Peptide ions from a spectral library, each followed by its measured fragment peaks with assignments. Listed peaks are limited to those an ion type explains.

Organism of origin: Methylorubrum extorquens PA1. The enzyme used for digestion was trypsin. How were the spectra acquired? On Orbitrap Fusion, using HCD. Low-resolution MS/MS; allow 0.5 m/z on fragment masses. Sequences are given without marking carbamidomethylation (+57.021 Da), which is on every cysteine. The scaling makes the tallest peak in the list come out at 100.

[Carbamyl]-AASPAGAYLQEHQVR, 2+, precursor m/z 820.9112
-----
ion at 115.10, 8 <b1>
ion at 175.13, 12 <y1>
ion at 186.02, 31 <b2>
ion at 245.05, 8 <a3>
ion at 273.22, 12 <b3>
ion at 370.23, 10 <b4>
ion at 539.27, 14 <y4>
ion at 569.38, 7 <b7>
ion at 600.95, 14 <y10++>
ion at 685.18, 100 <y12++>
ion at 728.61, 42 <y13++>
ion at 812.24, 34 <precursor-H2O++>
ion at 1368.68, 14 <y12>
-----
Confidence: 85%